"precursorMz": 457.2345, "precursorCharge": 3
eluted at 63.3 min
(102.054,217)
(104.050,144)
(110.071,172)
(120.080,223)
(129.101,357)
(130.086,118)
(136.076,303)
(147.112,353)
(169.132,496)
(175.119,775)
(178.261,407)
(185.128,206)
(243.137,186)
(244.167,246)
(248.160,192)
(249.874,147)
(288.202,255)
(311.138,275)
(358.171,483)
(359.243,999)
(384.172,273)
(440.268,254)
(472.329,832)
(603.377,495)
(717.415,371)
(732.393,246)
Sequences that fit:
1. KNHEEEMLALR 99%
Modifications: none | Chemical formula: C57H96N18O19S | Precursor mass error: -0.2 ppm | Share of listed intensity explained: 52% | Observed mass: 1368.682 Da | Order not shown by the fragments: K1-E5
Peak labels:
- imm(M), 104.050
- imm(H), 110.071
- y1, 175.119
- int(LA), 185.128
- y2, 288.202
- b5-NH3 2+, 311.138
- y3, 359.243
- b6 2+, 384.172
- y4, 472.329
- y5, 603.377
- y6, 732.393

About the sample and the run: Conditions of this sample: organism: Saccharomyces cerevisiae. The enzyme used for digestion was trypsin. Fragmented by HCD.